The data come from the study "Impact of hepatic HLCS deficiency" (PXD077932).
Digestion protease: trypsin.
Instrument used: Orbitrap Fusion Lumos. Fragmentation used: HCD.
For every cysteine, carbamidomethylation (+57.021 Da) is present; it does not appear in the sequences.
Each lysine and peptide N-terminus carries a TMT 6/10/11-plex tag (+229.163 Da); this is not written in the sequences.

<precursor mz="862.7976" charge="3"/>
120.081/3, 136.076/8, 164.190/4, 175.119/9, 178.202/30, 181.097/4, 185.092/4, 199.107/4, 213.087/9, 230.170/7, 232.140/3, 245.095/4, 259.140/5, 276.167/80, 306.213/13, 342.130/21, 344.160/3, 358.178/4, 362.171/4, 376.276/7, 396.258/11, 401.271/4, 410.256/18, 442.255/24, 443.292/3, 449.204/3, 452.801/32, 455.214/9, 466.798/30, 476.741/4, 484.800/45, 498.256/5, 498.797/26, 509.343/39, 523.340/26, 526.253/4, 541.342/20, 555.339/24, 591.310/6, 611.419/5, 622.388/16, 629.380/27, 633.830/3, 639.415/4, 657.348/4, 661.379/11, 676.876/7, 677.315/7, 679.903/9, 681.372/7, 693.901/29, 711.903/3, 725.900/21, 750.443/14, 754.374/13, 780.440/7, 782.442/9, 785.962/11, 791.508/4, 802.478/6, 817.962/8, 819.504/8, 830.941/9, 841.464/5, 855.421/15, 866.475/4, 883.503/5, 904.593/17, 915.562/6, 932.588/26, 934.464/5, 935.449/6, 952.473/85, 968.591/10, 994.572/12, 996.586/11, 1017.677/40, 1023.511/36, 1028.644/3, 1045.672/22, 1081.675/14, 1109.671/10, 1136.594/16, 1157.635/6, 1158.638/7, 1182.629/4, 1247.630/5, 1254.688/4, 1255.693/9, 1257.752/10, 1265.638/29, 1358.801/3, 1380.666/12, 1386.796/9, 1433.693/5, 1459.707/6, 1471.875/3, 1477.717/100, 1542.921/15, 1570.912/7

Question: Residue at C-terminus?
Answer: Arginine, written R.

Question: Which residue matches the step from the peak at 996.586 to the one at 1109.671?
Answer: That is a gap of 113.085, so it matches leucine or isoleucine (L/I) (residue mass 113.084).

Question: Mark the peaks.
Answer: 1477.72 (y13+), 952.47 (y8+), 276.17 (y2+), 1023.51 (y9+), 1265.64 (y11+), 498.80 (b7++), 932.59 (b7-CH4SO+), 555.34 (b8++), 442.26 (b6++), 1045.67 (b8-CH4SO+), 725.90 (b11++), 342.13 (int(PDE)), 622.39 (b4-NH3+), 1136.59 (y10+), 855.42 (y7+), 1081.68 (a8+), 754.37 (y6+), 1380.67 (y12+), 996.59 (b7+), 661.38 (b10++), 1257.75 (b10-CH4SO+), 1109.67 (b8+), 968.59 (a7+), 175.12 (y1+), 1386.80 (b11-CH4SO+), 782.44 (b12++), 213.09 (int(PD)), 455.21 (int(IPDE)), 819.50 (b6-CH4SO+), 817.96 (b13++), 136.08 (immonium Y), 677.32 (int(PTYSLD)), 1570.91 (b13-CH4SO+), 230.17 (cleaved tag), 935.45 (y8-NH3+), 1459.71 (y13-H2O+), 591.31 (y5+), 883.50 (b6+), 841.46 (precursor-CH4SO+++), 611.42 (a4+), 934.46 (y8-H2O+), 259.14 (y2-NH3+), 1247.63 (y11-H2O+), 199.11 (int(PT)), 245.10 (int(PM(+15.99))), 526.25 (int(PDELA)), 476.74 (y8++), 181.10 (int(PT-H2O)), 362.17 (int(PTY)), 639.42 (b4+), 358.18 (int(PM(+15.99)L)), 185.09 (int(PD-CO)), 443.29 (b2+), 344.16 (int(PTY-H2O)), 449.20 (int(PTYS))

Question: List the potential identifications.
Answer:
#1 GRPVPM(+15.99)LIPDELAPTYSLDTR	99%

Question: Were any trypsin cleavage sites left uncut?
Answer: No, none.

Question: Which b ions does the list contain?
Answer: b2, b4, b6, b7, b8, b10, b11, b12 and b13.